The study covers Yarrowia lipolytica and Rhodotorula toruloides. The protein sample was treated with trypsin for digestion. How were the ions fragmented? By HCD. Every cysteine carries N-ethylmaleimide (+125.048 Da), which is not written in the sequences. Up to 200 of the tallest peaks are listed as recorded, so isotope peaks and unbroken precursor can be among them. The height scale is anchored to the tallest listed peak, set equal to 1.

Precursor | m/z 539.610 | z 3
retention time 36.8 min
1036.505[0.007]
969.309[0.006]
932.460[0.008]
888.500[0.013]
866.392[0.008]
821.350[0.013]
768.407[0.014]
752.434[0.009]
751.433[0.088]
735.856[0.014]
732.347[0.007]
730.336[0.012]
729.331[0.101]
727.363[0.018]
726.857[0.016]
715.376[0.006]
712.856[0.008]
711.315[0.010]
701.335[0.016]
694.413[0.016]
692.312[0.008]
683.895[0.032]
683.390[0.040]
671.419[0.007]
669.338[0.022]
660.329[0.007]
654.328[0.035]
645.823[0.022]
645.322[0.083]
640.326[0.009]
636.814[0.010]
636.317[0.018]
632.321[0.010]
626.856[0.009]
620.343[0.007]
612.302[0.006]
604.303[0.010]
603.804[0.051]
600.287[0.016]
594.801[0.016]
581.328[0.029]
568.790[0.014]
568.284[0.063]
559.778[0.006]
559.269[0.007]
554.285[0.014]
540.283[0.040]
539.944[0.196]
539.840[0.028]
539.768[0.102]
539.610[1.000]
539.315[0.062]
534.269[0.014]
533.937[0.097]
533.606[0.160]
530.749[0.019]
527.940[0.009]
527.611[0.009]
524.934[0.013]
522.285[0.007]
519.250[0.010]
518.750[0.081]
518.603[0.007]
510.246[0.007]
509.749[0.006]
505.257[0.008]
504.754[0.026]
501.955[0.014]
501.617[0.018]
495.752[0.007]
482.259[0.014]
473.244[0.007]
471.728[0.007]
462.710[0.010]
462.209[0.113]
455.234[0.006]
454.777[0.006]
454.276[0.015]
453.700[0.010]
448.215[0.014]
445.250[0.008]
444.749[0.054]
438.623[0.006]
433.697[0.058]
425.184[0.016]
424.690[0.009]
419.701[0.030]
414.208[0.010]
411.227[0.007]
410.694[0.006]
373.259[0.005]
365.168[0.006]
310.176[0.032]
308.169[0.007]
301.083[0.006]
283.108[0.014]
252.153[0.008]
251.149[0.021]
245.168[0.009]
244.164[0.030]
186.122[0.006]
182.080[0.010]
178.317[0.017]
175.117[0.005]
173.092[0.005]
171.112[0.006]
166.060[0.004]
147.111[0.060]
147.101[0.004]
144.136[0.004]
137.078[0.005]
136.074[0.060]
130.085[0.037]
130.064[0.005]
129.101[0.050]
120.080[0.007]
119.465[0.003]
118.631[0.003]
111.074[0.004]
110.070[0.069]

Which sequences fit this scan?
QREWEHGLVATYK (firm)

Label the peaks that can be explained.
147.111: y1
310.176: y2
411.227: y3
482.259: y4
581.328: y5
694.413: y6
751.433: y7
888.500: y8
444.749: y8^2+
414.208: b3
600.287: b4
729.331: b5
365.168: b5^2+
866.392: b6
433.697: b6^2+
462.209: b7^2+
518.750: b8^2+
568.284: b9^2+
603.804: b10^2+
654.328: b11^2+
735.856: b12^2+
129.101: y1-H2O
130.085: y1-NH3
711.315: b5-H2O
424.690: b6-H2O^2+
425.184: b6-NH3^2+
453.700: b7-NH3^2+
509.749: b8-H2O^2+
594.801: b10-H2O^2+
645.322: b11-H2O^2+
726.857: b12-H2O^2+
701.335: a5
533.606: precursor-H2O^3+
539.610: precursor^3+
171.112: int(GL)
173.092: int(AT)
308.169: int(HGL)
110.070: imm. H
136.074: imm. Y
111.074: imm. H isotope
137.078: imm. Y isotope
445.250: y8^2+ isotope
462.710: b7^2+ isotope
519.250: b8^2+ isotope
533.937: precursor-H2O^3+ isotope
534.269: precursor-H2O^3+ 2nd isotope
539.944: precursor^3+ isotope
540.283: precursor^3+ 2nd isotope
568.790: b9^2+ isotope
604.303: b10^2+ isotope
645.823: b11-H2O^2+ isotope
727.363: b12-H2O^2+ isotope
730.336: b5 isotope
752.434: y7 isotope

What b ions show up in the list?
b3, b4, b5, b6, b7, b8, b9, b10, b11 and b12.

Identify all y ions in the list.
y1, y2, y3, y4, y5, y6, y7 and y8.

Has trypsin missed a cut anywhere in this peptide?
No cut occurred after R2, so the count is 1.